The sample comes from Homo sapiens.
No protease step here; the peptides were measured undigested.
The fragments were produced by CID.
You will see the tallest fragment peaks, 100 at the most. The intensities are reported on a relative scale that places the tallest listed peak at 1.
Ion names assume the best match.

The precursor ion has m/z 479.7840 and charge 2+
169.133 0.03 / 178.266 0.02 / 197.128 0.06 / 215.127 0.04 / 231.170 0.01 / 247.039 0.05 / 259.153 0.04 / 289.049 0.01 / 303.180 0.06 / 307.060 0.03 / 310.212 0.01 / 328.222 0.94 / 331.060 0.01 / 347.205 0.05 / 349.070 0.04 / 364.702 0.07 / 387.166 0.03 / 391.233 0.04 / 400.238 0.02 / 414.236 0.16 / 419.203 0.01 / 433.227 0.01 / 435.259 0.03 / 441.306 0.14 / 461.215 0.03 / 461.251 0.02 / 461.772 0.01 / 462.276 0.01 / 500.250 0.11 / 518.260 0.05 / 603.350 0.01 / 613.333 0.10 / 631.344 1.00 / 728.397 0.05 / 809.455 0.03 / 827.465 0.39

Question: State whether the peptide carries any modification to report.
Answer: No modification to report.

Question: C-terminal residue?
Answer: It is leucine or isoleucine (L/I).

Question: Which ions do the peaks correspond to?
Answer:
- 231.170: y2
- 328.222: y3
- 441.306: y4
- 518.260: b4
- 631.344: b5
- 728.397: b6
- 827.465: b7
- 310.212: y3-H2O
- 387.166: b3-H2O
- 500.250: b4-H2O
- 613.333: b5-H2O
- 809.455: b7-H2O
- 603.350: a5
- 169.133: int PV-CO
- 197.128: int PV

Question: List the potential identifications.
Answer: EQFLLPVI (prob. 0.98)

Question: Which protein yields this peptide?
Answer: MORF4 family-associated protein 1-like 1 (MRFAP1L1, Q96HT8), residues 25 to 32; the same sequence is also encoded elsewhere (other genes: 1).

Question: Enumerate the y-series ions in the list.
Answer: y2, y3 and y4.

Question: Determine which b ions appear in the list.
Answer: b4, b5, b6 and b7.

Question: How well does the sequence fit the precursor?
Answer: m/z calculated: 479.7840. Resulting error: -0.1 ppm.